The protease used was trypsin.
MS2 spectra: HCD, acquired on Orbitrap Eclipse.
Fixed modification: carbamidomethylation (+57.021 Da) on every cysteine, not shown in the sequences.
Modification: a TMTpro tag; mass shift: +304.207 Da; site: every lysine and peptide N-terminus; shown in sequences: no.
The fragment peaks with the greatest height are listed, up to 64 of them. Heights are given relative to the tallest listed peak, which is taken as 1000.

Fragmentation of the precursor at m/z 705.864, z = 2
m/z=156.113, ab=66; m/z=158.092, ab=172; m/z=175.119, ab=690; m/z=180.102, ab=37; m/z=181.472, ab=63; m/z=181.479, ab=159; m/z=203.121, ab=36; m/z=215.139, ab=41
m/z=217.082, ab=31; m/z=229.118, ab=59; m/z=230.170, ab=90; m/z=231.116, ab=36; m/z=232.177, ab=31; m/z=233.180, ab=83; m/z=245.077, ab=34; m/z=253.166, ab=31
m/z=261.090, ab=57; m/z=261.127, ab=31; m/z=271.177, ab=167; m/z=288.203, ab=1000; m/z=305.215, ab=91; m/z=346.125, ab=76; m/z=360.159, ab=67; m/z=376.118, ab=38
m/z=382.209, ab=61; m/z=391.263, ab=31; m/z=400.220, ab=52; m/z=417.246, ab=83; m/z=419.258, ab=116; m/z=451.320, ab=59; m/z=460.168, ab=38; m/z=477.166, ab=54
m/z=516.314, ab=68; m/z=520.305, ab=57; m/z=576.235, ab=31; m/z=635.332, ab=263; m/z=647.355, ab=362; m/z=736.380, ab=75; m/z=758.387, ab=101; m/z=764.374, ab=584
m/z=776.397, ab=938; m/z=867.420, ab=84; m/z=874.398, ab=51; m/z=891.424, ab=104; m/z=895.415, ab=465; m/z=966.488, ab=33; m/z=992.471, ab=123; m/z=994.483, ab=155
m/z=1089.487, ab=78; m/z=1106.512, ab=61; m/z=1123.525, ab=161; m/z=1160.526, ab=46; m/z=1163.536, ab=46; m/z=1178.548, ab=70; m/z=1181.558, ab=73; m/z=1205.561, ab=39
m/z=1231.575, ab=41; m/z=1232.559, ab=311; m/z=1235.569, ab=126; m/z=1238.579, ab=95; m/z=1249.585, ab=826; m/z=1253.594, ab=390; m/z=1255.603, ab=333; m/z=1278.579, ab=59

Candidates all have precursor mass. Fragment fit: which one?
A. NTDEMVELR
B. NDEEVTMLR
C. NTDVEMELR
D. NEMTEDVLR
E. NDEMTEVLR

The answer is A. b and y ions that find a matching peak: 15 for A, 6 for B, 11 for C, 5 for D and 7 for E.

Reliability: confident
What each peak is:
  158.092 y1-NH3
  175.119 y1
  203.121 internal-MV-CO
  217.082 internal-TD
  229.118 internal-VE
  231.116 internal-MV
  245.077 internal-DE
  261.090 internal-EM
  271.177 y2-NH3
  288.203 y2
  305.215 whole tag
  346.125 internal-TDE
  360.159 internal-EMV
  376.118 internal-DEM
  391.263 a1
  400.220 y3-NH3
  417.246 y3
  419.258 b1
  477.166 internal-TDEM
  516.314 y4
  520.305 b2
  635.332 b3
  647.355 y5
  736.380 a4
  758.387 y6-H2O
  764.374 b4
  776.397 y6
  867.420 a5
  874.398 y7-NH3
  891.424 y7
  895.415 b5
  966.488 a6
  992.471 y8
  994.483 b6
  1123.525 b7